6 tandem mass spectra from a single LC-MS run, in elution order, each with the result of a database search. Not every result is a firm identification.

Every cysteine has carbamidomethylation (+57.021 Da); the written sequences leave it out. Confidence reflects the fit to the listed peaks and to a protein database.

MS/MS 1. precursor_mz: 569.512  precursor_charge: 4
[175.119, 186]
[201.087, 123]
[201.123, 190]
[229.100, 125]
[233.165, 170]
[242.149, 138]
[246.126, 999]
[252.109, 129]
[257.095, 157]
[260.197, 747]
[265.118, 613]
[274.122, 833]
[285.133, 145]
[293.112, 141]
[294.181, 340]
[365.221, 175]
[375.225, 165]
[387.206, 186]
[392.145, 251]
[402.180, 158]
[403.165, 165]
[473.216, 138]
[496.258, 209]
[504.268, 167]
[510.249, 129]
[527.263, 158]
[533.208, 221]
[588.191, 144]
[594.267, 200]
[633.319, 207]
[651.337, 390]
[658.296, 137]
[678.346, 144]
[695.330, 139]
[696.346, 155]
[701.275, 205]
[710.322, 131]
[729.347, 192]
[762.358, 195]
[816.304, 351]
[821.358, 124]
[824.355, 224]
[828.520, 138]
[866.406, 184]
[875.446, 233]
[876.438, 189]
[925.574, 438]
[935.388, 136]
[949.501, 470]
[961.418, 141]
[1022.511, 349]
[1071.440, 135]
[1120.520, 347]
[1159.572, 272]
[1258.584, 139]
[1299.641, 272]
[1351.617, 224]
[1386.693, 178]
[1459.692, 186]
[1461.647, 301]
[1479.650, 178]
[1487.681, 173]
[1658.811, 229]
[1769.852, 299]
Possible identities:
#1 YETEHNN[Deamidated]GVAHFLEHMAFK - more likely than not
#2 YETEHN[Deamidated]NGVAHFLEHMAFK - less likely
#3 YETEHNNGVAHFLEHMAFK picked at isotope +1 - less likely
Peak assignments for the leading candidate:
[175.119, 186] [n/a]
[201.087, 123] [n/a]
[201.123, 190] [n/a]
[229.100, 125] [n/a]
[233.165, 170] [n/a]
[242.149, 138] [n/a]
[246.126, 999] [n/a]
[252.109, 129] [n/a]
[257.095, 157] [n/a]
[260.197, 747] [n/a]
[265.118, 613] [a(2)]
[274.122, 833] [n/a]
[285.133, 145] [n/a]
[293.112, 141] [b(2)]
[294.181, 340] [y(2)]
[365.221, 175] [y(3)]
[375.225, 165] [n/a]
[387.206, 186] [n/a]
[392.145, 251] [n/a]
[402.180, 158] [n/a]
[403.165, 165] [n/a]
[473.216, 138] [n/a]
[496.258, 209] [y(4)]
[504.268, 167] [n/a]
[510.249, 129] [n/a]
[527.263, 158] [n/a]
[533.208, 221] [n/a]
[588.191, 144] [n/a]
[594.267, 200] [n/a]
[633.319, 207] [y(5)]
[651.337, 390] [n/a]
[658.296, 137] [n/a]
[678.346, 144] [n/a]
[695.330, 139] [n/a]
[696.346, 155] [n/a]
[701.275, 205] [n/a]
[710.322, 131] [n/a]
[729.347, 192] [n/a]
[762.358, 195] [y(6)]
[816.304, 351] [n/a]
[821.358, 124] [n/a]
[824.355, 224] [n/a]
[828.520, 138] [n/a]
[866.406, 184] [n/a]
[875.446, 233] [y(7)]
[876.438, 189] [n/a]
[925.574, 438] [n/a]
[935.388, 136] [n/a]
[949.501, 470] [n/a]
[961.418, 141] [n/a]
[1022.511, 349] [y(8)]
[1071.440, 135] [n/a]
[1120.520, 347] [n/a]
[1159.572, 272] [y(9)]
[1258.584, 139] [n/a]
[1299.641, 272] [n/a]
[1351.617, 224] [n/a]
[1386.693, 178] [y(12)]
[1459.692, 186] [n/a]
[1461.647, 301] [n/a]
[1479.650, 178] [n/a]
[1487.681, 173] [n/a]
[1658.811, 229] [n/a]
[1769.852, 299] [n/a]

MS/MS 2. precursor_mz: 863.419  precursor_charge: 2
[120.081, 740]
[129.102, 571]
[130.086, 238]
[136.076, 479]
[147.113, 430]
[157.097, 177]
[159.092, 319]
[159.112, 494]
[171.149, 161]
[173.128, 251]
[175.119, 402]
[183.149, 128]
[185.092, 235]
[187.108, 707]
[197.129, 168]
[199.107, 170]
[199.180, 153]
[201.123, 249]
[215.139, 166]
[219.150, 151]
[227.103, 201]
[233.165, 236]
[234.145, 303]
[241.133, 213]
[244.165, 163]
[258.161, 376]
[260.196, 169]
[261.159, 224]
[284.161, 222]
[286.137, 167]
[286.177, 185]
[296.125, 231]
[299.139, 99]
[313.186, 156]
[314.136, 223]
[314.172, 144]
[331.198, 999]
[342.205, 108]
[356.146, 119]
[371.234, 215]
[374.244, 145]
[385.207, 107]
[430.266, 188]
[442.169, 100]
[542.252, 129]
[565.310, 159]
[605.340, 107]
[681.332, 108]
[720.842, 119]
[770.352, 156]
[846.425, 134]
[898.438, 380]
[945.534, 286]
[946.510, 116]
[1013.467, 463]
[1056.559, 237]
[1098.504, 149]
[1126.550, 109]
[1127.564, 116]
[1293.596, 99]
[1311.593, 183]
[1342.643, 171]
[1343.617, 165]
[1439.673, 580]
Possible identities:
#1 WVPSEIDFADRFDK picked at isotope +1 - almost certain
Modified residues: none
Formula: C80H113N19O24
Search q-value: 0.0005
Peak assignments:
[120.081, 740] [immonium F]
[129.102, 571] [y(1)-H2O]
[130.086, 238] [y(1)-NH3]
[136.076, 479] [n/a]
[147.113, 430] [y(1)]
[157.097, 177] [n/a]
[159.092, 319] [immonium W]
[159.112, 494] [n/a]
[171.149, 161] [n/a]
[173.128, 251] [n/a]
[175.119, 402] [n/a]
[183.149, 128] [n/a]
[185.092, 235] [n/a]
[187.108, 707] [n/a]
[197.129, 168] [n/a]
[199.107, 170] [n/a]
[199.180, 153] [n/a]
[201.123, 249] [n/a]
[215.139, 166] [n/a]
[219.150, 151] [n/a]
[227.103, 201] [n/a]
[233.165, 236] [n/a]
[234.145, 303] [n/a]
[241.133, 213] [n/a]
[244.165, 163] [n/a]
[258.161, 376] [a(2)]
[260.196, 169] [n/a]
[261.159, 224] [n/a]
[284.161, 222] [int(VPS)]
[286.137, 167] [n/a]
[286.177, 185] [n/a]
[296.125, 231] [int(PSE-H2O)]
[299.139, 99] [n/a]
[313.186, 156] [n/a]
[314.136, 223] [int(PSE)]
[314.172, 144] [n/a]
[331.198, 999] [n/a]
[342.205, 108] [n/a]
[356.146, 119] [n/a]
[371.234, 215] [n/a]
[374.244, 145] [n/a]
[385.207, 107] [n/a]
[430.266, 188] [n/a]
[442.169, 100] [n/a]
[542.252, 129] [n/a]
[565.310, 159] [y(4)]
[605.340, 107] [n/a]
[681.332, 108] [n/a]
[720.842, 119] [n/a]
[770.352, 156] [n/a]
[846.425, 134] [n/a]
[898.438, 380] [y(7)]
[945.534, 286] [n/a]
[946.510, 116] [n/a]
[1013.467, 463] [y(8)]
[1056.559, 237] [n/a]
[1098.504, 149] [n/a]
[1126.550, 109] [y(9)]
[1127.564, 116] [n/a]
[1293.596, 99] [n/a]
[1311.593, 183] [n/a]
[1342.643, 171] [y(11)]
[1343.617, 165] [n/a]
[1439.673, 580] [y(12)]

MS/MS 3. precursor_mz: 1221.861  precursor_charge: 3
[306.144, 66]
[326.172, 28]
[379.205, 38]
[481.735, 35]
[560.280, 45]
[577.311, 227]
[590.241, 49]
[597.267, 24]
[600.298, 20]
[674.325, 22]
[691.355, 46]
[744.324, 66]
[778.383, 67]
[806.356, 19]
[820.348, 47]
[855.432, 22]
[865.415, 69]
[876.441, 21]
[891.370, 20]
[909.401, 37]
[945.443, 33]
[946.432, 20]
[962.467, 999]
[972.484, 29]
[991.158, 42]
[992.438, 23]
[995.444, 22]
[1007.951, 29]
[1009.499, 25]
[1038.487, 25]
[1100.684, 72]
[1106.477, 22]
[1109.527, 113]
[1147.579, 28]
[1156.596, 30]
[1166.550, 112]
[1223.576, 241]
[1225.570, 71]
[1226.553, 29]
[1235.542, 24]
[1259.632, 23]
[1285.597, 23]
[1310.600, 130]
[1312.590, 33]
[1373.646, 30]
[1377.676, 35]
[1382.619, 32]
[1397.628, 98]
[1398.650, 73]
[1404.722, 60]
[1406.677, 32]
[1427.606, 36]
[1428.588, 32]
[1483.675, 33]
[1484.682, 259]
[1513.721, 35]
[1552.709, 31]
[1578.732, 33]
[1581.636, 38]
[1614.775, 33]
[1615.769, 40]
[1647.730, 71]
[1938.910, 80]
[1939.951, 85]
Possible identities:
#1 TGFMGGGP[Oxidation]GFTGGTSDYTSGYYSSSGGFPSSNPTGFR picked at isotope +2 - about even
#2 TGFM[Oxidation]GGGPGFTGGTSDYTSGYYSSSGGFPSSNPTGFR picked at isotope +2 - less likely
Peak assignments for the leading candidate:
[306.144, 66] [b(3)]
[326.172, 28] [n/a]
[379.205, 38] [y(3)]
[481.735, 35] [y(9)++]
[560.280, 45] [y(5)-NH3]
[577.311, 227] [y(5)]
[590.241, 49] [b(7)-H2O]
[597.267, 24] [n/a]
[600.298, 20] [n/a]
[674.325, 22] [y(6)-NH3]
[691.355, 46] [y(6)]
[744.324, 66] [n/a]
[778.383, 67] [y(7)]
[806.356, 19] [n/a]
[820.348, 47] [n/a]
[855.432, 22] [n/a]
[865.415, 69] [y(8)]
[876.441, 21] [n/a]
[891.370, 20] [n/a]
[909.401, 37] [n/a]
[945.443, 33] [y(9)-NH3]
[946.432, 20] [n/a]
[962.467, 999] [y(9)]
[972.484, 29] [n/a]
[991.158, 42] [n/a]
[992.438, 23] [n/a]
[995.444, 22] [n/a]
[1007.951, 29] [n/a]
[1009.499, 25] [n/a]
[1038.487, 25] [n/a]
[1100.684, 72] [n/a]
[1106.477, 22] [n/a]
[1109.527, 113] [y(10)]
[1147.579, 28] [n/a]
[1156.596, 30] [n/a]
[1166.550, 112] [y(11)]
[1223.576, 241] [y(12)]
[1225.570, 71] [n/a]
[1226.553, 29] [n/a]
[1235.542, 24] [n/a]
[1259.632, 23] [n/a]
[1285.597, 23] [n/a]
[1310.600, 130] [y(13)]
[1312.590, 33] [n/a]
[1373.646, 30] [n/a]
[1377.676, 35] [n/a]
[1382.619, 32] [n/a]
[1397.628, 98] [y(14)]
[1398.650, 73] [n/a]
[1404.722, 60] [n/a]
[1406.677, 32] [n/a]
[1427.606, 36] [n/a]
[1428.588, 32] [n/a]
[1483.675, 33] [n/a]
[1484.682, 259] [y(15)]
[1513.721, 35] [n/a]
[1552.709, 31] [n/a]
[1578.732, 33] [n/a]
[1581.636, 38] [n/a]
[1614.775, 33] [n/a]
[1615.769, 40] [n/a]
[1647.730, 71] [y(16)]
[1938.910, 80] [n/a]
[1939.951, 85] [n/a]

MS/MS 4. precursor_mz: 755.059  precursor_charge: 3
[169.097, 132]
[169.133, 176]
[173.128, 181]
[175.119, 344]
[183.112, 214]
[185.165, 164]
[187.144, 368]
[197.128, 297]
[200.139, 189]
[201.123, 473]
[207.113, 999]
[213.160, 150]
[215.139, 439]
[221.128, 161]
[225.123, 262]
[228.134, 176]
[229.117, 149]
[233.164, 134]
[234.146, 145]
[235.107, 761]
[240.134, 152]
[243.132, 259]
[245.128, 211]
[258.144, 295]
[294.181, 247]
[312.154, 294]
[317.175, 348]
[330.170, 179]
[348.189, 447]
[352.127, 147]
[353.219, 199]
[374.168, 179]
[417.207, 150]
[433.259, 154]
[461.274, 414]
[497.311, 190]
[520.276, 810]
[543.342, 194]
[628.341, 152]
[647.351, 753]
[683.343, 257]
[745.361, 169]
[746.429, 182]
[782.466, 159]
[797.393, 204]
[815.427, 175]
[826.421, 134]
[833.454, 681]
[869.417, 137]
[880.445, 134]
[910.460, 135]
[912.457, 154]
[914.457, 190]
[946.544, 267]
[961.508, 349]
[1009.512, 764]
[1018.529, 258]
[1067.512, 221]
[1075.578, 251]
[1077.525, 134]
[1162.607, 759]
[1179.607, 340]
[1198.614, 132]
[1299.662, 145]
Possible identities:
#1 LTFGM[Oxidation]IFKEPATLNYPFEK picked at isotope +1 - highly likely
Modified residues: oxidation on M5
Formula: C108H160N22O29S
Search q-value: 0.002
Peak assignments:
[169.097, 132] [n/a]
[169.133, 176] [n/a]
[173.128, 181] [n/a]
[175.119, 344] [n/a]
[183.112, 214] [n/a]
[185.165, 164] [n/a]
[187.144, 368] [a(2)]
[197.128, 297] [b(2)-H2O]
[200.139, 189] [n/a]
[201.123, 473] [n/a]
[207.113, 999] [n/a]
[213.160, 150] [n/a]
[215.139, 439] [b(2)]
[221.128, 161] [n/a]
[225.123, 262] [n/a]
[228.134, 176] [n/a]
[229.117, 149] [n/a]
[233.164, 134] [n/a]
[234.146, 145] [n/a]
[235.107, 761] [n/a]
[240.134, 152] [n/a]
[243.132, 259] [n/a]
[245.128, 211] [n/a]
[258.144, 295] [y(2)-H2O]
[294.181, 247] [n/a]
[312.154, 294] [n/a]
[317.175, 348] [n/a]
[330.170, 179] [n/a]
[348.189, 447] [n/a]
[352.127, 147] [n/a]
[353.219, 199] [n/a]
[374.168, 179] [n/a]
[417.207, 150] [n/a]
[433.259, 154] [n/a]
[461.274, 414] [n/a]
[497.311, 190] [n/a]
[520.276, 810] [y(4)]
[543.342, 194] [n/a]
[628.341, 152] [n/a]
[647.351, 753] [n/a]
[683.343, 257] [y(5)]
[745.361, 169] [n/a]
[746.429, 182] [n/a]
[782.466, 159] [n/a]
[797.393, 204] [y(6)]
[815.427, 175] [n/a]
[826.421, 134] [b(7)]
[833.454, 681] [n/a]
[869.417, 137] [n/a]
[880.445, 134] [n/a]
[910.460, 135] [y(7)]
[912.457, 154] [n/a]
[914.457, 190] [n/a]
[946.544, 267] [n/a]
[961.508, 349] [n/a]
[1009.512, 764] [n/a]
[1018.529, 258] [n/a]
[1067.512, 221] [n/a]
[1075.578, 251] [n/a]
[1077.525, 134] [n/a]
[1162.607, 759] [b(10)-H2O]
[1179.607, 340] [y(10)]
[1198.614, 132] [n/a]
[1299.662, 145] [n/a]

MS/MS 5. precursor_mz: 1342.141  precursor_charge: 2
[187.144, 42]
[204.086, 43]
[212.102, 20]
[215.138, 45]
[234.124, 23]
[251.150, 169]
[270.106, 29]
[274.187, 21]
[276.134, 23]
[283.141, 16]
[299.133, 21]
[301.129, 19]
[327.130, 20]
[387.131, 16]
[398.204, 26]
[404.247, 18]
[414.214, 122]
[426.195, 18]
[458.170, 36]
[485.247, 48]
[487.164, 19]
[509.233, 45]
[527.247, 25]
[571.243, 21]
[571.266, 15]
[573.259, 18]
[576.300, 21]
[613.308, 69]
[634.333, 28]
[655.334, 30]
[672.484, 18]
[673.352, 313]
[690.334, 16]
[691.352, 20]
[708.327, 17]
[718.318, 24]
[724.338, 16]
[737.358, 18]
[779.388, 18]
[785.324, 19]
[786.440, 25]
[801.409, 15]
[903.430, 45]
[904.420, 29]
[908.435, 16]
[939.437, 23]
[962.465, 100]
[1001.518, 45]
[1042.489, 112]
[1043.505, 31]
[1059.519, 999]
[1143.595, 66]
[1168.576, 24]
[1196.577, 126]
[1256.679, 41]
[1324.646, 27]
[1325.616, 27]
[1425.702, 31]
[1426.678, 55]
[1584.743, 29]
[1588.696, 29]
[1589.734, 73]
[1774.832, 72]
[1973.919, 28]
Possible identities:
#1 TLVGDGFAFWYTQHPPSSGPAFGSR picked at isotope +1 - more likely than not
#2 TLVGDGFAFWYTQ[Deamidated]HPPSSGPAFGSR - less likely
Peak assignments for the leading candidate:
[187.144, 42] [a(2)]
[204.086, 43] [n/a]
[212.102, 20] [n/a]
[215.138, 45] [b(2)]
[234.124, 23] [n/a]
[251.150, 169] [n/a]
[270.106, 29] [n/a]
[274.187, 21] [n/a]
[276.134, 23] [int(GFA)]
[283.141, 16] [n/a]
[299.133, 21] [n/a]
[301.129, 19] [n/a]
[327.130, 20] [n/a]
[387.131, 16] [n/a]
[398.204, 26] [n/a]
[404.247, 18] [n/a]
[414.214, 122] [n/a]
[426.195, 18] [int(PPSSG)]
[458.170, 36] [n/a]
[485.247, 48] [n/a]
[487.164, 19] [n/a]
[509.233, 45] [n/a]
[527.247, 25] [n/a]
[571.243, 21] [n/a]
[571.266, 15] [n/a]
[573.259, 18] [n/a]
[576.300, 21] [n/a]
[613.308, 69] [n/a]
[634.333, 28] [y(6)]
[655.334, 30] [n/a]
[672.484, 18] [n/a]
[673.352, 313] [y(7)-H2O]
[690.334, 16] [b(7)]
[691.352, 20] [y(7)]
[708.327, 17] [n/a]
[718.318, 24] [n/a]
[724.338, 16] [n/a]
[737.358, 18] [n/a]
[779.388, 18] [n/a]
[785.324, 19] [n/a]
[786.440, 25] [n/a]
[801.409, 15] [n/a]
[903.430, 45] [n/a]
[904.420, 29] [n/a]
[908.435, 16] [b(9)]
[939.437, 23] [n/a]
[962.465, 100] [y(10)]
[1001.518, 45] [n/a]
[1042.489, 112] [y(11)-NH3]
[1043.505, 31] [n/a]
[1059.519, 999] [y(11)]
[1143.595, 66] [n/a]
[1168.576, 24] [n/a]
[1196.577, 126] [y(12)]
[1256.679, 41] [n/a]
[1324.646, 27] [y(13)]
[1325.616, 27] [n/a]
[1425.702, 31] [y(14)]
[1426.678, 55] [n/a]
[1584.743, 29] [n/a]
[1588.696, 29] [n/a]
[1589.734, 73] [n/a]
[1774.832, 72] [y(16)]
[1973.919, 28] [b(18)-H2O]

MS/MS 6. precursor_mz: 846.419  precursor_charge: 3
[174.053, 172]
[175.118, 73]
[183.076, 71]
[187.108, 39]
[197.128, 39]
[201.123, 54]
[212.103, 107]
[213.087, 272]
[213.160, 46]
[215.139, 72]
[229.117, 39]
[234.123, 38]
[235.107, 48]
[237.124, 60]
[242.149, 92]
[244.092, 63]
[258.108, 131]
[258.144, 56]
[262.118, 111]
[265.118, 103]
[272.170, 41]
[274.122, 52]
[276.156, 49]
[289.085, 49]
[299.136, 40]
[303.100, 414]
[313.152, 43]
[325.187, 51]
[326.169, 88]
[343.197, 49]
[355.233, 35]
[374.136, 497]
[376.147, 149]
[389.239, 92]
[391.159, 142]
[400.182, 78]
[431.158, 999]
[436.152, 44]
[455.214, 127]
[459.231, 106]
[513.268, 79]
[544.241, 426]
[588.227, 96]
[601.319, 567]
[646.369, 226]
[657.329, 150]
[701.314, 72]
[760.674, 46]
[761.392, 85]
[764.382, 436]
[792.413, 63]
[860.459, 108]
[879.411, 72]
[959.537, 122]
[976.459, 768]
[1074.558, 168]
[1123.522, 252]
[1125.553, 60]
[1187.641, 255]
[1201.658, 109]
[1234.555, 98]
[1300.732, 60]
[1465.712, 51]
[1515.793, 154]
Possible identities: no peptide assigned

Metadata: The specimen is from Schistosoma mansoni. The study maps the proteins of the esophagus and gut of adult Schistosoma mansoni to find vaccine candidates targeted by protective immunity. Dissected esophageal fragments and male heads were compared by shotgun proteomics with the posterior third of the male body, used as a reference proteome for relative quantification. Sample details: material: male head; time: adult, 45 days after mouse infection; sex: male. Enzyme: trypsin.